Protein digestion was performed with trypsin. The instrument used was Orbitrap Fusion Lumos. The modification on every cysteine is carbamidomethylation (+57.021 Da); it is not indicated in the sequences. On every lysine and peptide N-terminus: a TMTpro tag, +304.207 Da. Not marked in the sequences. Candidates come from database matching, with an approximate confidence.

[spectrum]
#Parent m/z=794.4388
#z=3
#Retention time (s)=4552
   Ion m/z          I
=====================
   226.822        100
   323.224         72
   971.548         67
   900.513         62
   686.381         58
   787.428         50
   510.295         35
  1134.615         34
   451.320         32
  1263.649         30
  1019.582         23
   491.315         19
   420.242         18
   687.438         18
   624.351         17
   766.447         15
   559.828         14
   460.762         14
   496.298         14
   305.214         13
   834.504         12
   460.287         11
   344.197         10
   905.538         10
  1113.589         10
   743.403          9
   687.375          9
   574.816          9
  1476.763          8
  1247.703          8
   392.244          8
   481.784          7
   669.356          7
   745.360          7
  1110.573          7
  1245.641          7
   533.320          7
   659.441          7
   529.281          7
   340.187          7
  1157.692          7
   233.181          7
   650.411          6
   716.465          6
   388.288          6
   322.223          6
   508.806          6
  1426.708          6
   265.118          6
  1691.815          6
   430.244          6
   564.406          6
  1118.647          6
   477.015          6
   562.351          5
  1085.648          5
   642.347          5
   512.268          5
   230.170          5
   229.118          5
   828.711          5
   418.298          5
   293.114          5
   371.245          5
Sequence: VSPVFAGGVEYAITPEIATR
Estimated confidence: secure, 99%
Modifications: only the fixed ones
Formula: C103[13C]7H174N24[15N]2O32
Mass error: -0.7 ppm
Bond coverage: 12 of 19
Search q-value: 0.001
Precursor neutral mass: 2380.295 Da
Annotation: internal VE at 229.12, internal EY-CO at 265.12, internal EY at 293.11, cleaved tag at 305.21, internal PEI at 340.19, internal PVF at 344.20, y4 at 460.29, b2 at 491.32, internal PEIAT at 512.27, a4 at 659.44, y6-NH3 at 669.36, y6 at 686.38, b4 at 687.44, y7 at 787.43, b5 at 834.50, y8 at 900.51, b6 at 905.54, y9 at 971.55, b8 at 1019.58, b9 at 1118.65, y10 at 1134.62, y11-H2O at 1245.64, b10 at 1247.70, y11 at 1263.65, y14 at 1476.76